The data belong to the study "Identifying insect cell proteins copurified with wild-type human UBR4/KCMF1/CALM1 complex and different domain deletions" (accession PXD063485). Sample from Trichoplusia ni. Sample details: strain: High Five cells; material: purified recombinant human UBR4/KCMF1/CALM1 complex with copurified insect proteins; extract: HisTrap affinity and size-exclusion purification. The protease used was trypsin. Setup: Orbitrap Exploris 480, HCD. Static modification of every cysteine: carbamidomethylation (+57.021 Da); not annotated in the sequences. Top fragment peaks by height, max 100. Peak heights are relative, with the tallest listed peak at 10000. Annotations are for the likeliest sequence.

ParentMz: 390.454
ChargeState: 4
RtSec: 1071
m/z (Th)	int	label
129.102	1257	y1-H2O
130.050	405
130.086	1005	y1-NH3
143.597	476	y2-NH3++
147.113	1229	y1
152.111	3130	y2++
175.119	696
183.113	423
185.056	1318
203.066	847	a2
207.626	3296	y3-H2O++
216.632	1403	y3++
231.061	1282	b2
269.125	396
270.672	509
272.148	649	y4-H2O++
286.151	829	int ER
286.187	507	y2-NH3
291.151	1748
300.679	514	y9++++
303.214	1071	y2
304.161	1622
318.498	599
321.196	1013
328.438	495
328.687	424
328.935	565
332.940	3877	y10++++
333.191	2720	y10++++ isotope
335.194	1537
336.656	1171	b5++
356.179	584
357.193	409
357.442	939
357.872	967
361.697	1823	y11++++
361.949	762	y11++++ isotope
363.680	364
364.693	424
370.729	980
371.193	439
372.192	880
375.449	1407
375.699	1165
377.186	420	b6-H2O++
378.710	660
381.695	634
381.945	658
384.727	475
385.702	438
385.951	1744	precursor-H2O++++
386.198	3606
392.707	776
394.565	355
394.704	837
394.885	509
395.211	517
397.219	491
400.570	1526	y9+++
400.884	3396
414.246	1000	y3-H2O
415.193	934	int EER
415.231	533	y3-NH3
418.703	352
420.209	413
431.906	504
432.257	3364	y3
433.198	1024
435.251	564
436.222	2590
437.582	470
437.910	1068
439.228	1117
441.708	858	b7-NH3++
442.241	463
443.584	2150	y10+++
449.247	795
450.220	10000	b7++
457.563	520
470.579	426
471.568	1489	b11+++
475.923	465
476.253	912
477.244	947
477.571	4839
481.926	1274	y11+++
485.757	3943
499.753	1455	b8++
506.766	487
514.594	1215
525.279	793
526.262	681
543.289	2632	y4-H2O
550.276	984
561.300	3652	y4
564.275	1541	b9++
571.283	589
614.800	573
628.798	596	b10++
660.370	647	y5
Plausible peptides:
1) DDERRVQVEERK	very high
PTMs: none; Elemental formula: C62H107N23O24; Calculated monoisotopic mass: 1557.7859 Da; Bond coverage: 9 of 11; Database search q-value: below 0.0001; Protein match: Uncharacterized abhydrolase domain-containing protein DDB_G0269086-like (LOC113499605, A0A7E5W617); Protein positions: 64-75; Protein's organism: Trichoplusia ni; Measured neutral mass: 1557.787 Da